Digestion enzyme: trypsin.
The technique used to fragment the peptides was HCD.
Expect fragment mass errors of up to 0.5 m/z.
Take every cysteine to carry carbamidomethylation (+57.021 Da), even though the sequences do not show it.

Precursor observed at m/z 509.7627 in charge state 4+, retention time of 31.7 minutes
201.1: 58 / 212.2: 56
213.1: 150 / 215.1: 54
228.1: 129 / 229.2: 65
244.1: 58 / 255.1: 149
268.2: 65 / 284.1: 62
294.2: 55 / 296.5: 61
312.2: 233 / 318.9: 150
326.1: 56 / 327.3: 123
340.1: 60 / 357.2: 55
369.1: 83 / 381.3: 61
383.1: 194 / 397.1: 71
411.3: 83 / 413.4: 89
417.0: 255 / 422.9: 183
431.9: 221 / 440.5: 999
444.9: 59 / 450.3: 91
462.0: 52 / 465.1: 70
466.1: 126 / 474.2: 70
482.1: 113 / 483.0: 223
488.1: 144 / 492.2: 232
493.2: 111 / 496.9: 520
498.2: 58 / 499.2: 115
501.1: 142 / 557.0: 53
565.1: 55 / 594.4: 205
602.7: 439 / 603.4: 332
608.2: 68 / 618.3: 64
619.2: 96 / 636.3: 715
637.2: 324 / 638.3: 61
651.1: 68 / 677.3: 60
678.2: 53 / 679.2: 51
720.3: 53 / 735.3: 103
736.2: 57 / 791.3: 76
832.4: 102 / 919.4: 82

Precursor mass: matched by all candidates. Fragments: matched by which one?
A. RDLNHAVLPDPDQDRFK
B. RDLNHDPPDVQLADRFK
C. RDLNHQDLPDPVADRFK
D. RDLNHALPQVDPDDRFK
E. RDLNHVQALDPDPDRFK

C - RDLNHQDLPDPVADRFK. The b and y ion matches total 10 for A, 11 for B, 17 for C, 9 for D and 12 for E.

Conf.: confident, 99%
Fragment matches: 244.1 (a2), 255.1 (b2-NH3), 294.2 (y2), 318.9 (b5 2+ or y5 2+), 357.2 (a3), 417.0 (y7 2+), 440.5 (b7 2+), 450.3 (y3), 474.2 (y8 2+), 482.1 (b4-NH3), 496.9 (b8 2+), 499.2 (b4), 565.1 (y4), 602.7 (b10 2+), 619.2 (b5-NH3 or y5-NH3), 636.3 (y5 or b5), 735.3 (y6), 736.2 (y6 isotope), 832.4 (y7)